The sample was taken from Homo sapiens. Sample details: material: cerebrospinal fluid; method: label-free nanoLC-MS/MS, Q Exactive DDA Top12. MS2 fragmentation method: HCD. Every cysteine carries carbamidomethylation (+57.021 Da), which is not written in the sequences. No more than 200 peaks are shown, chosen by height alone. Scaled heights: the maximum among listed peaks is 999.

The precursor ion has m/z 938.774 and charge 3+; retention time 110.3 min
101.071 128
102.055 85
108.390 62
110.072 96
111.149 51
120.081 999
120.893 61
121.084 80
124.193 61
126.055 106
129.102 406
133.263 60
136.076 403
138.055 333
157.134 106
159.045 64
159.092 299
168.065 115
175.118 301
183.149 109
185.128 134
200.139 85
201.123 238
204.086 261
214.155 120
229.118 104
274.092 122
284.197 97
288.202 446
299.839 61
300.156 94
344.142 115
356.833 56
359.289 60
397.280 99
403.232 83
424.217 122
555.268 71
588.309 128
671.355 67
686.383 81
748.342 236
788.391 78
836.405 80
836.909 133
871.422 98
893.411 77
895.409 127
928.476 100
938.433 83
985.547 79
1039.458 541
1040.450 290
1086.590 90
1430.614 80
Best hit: QLAGAMVWALDLDDFQGSFCGQDLR with an M+1 precursor [high, 90%]
Modified residues: only the fixed ones; Monoisotopic mass: 2812.2949 Da; Explained intensity: 55%; Bonds covered: 9 of 24; Protein match: Chitinase-3-like protein 1 (CHI3L1, P36222); Protein positions: 345-369; Species: Homo sapiens; Residues the ladder does not order: Q1-V7, W8-A9, L10-Q16, G17-S18, G21-Q22
Labelled peaks: 120.08 is immonium F; 1039.46 is y9; 288.20 is y2; 175.12 is y1; 159.09 is immonium W; 201.12 is int. LD-CO; 748.34 is y6; 185.13 is int. LA; 588.31 is y5; 101.07 is a1; 895.41 is y7; 424.22 is b5-NH3; 214.16 is a2; 344.14 is int. DLD; 157.13 is int. LA-CO; 229.12 is int. LD; 928.48 is b9; 300.16 is int. ALD; 403.23 is y3; 938.43 is p³⁺; 121.08 is immonium F M+1; 555.27 is b6-NH3; 671.36 is b7